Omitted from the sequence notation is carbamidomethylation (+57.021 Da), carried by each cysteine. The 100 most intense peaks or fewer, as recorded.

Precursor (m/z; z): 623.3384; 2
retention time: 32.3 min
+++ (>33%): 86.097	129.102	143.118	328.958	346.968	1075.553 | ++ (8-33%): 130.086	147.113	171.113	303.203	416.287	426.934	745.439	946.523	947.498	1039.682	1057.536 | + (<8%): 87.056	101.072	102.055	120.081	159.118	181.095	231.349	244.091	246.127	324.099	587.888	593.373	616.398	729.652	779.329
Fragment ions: 143.118: a2, 129.102: y1-H2O, 1075.553: y10, 86.097: imm. L/I, 171.113: b2, 745.439: y7, 416.287: y4, 147.113: y1, 1057.536: y10-H2O, 303.203: y3, 946.523: y9, 130.086: y1-NH3, 102.055: imm. E, 616.398: y6, 244.091: int(EN), 87.056: imm. N
Sequence: AVENSETVIGVK
Match confidence: firm, 99%
Theoretical neutral mass: 1244.6612 Da
Bonds covered: 7 of 11
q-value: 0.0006
Measured neutral mass: 1244.662 Da
Order not fixed by the main ion series: A1-V2, N4-S5, T7-V8, G10-V11

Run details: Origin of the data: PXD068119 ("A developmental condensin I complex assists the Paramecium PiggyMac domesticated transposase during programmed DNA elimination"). Sample source (organism): Paramecium tetraurelia. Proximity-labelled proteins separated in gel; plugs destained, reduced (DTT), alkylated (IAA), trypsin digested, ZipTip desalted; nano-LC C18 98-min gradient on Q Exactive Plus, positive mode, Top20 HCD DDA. Proteins were cut into peptides with trypsin.